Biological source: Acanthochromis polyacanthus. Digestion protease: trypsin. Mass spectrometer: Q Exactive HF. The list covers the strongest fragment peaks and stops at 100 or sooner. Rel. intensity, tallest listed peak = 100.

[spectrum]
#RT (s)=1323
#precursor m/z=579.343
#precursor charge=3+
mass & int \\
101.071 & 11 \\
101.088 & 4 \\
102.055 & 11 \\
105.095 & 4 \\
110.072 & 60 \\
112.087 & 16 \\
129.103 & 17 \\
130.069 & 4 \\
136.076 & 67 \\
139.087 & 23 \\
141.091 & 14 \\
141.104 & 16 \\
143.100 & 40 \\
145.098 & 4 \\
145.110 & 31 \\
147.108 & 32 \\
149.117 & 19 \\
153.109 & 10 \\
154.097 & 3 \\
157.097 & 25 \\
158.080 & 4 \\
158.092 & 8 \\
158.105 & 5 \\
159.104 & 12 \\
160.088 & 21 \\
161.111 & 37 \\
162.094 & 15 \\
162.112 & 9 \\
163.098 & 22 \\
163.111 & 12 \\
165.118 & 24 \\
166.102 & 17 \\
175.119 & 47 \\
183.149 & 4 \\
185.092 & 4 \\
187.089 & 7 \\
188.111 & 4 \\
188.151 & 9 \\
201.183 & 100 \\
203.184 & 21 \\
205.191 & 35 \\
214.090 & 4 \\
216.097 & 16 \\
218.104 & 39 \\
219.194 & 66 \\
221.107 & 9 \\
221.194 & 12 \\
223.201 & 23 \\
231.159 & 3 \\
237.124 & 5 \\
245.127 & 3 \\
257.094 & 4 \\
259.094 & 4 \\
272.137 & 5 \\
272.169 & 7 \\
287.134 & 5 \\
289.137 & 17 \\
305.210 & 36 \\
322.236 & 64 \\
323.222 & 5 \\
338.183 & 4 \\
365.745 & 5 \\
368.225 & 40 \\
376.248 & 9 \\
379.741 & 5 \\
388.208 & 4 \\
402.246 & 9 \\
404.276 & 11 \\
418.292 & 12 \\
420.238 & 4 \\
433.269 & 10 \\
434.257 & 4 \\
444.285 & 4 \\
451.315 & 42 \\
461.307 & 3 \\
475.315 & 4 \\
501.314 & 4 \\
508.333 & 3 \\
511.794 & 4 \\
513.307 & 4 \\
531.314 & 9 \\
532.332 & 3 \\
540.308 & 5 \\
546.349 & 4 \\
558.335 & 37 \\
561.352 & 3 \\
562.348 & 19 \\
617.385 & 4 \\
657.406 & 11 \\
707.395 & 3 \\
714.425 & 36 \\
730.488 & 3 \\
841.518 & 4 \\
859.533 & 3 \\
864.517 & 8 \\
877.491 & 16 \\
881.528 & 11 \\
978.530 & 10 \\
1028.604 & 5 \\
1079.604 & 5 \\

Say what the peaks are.
112.087 [imm R-NH3], 136.076 [imm Y], 158.092 [y1-NH3], 175.119 [y1], 231.159 [b1++], 272.137 [y2-NH3], 305.210 [cleaved tag], 379.741 [b4++], 402.246 [y3], 461.307 [b1], 501.314 [y4], 511.794 [b6++], 531.314 [b2-NH3], 540.308 [b7++], 558.335 [y5], 657.406 [y6], 714.425 [y7], 841.518 [b5-H2O], 859.533 [b5], 877.491 [y8], 978.530 [y9], 1079.604 [b7]

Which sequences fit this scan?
{"[+304.2054]-RSPLTYGVGVLNR": "confident"}

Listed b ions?
b1, b4, b5, b6 and b7.

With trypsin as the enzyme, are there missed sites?
The number of missed sites is 1: after R1.

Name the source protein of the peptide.
Heat shock 70 kDa protein 12A (A0A3Q1GLU8), residues 530 to 542 (other genes whose proteins hold it: 1).

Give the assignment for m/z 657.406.
m/z 657.406 corresponds to y6, i.e. the last 6 residues (VGVLNR), charge 1+.